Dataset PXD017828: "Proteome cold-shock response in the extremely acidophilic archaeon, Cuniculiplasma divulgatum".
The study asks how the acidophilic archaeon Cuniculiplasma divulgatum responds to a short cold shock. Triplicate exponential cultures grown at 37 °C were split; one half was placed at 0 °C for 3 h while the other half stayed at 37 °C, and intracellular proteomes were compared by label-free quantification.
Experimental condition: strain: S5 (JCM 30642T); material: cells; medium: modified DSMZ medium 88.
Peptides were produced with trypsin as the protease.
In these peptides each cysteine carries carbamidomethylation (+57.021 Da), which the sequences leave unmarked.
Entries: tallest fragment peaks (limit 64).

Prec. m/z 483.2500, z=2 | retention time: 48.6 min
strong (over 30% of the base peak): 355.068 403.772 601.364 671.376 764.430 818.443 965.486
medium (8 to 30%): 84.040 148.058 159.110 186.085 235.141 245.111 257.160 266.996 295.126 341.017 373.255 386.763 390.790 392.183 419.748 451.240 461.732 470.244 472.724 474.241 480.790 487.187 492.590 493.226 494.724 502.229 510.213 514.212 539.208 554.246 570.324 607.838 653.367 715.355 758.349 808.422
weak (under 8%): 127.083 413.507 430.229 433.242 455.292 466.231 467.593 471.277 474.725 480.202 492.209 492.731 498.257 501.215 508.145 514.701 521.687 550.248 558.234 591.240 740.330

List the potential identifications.
#1 KVNLDTFE	0.90

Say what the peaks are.
y1 (148.058), y2 (295.126), b4 (455.292), precursor-H2O²⁺ (474.241), b5 (570.324), b6-H2O (653.367), b6 (671.376), b7 (818.443), precursor (965.486)

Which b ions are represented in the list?
b4, b5, b6 and b7.

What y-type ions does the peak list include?
y1 and y2.

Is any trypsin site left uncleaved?
Yes, 1; the enzyme did not cut after K1.

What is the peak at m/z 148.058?
Identity of m/z 148.058: y1 - the last residue (E), charge 1+.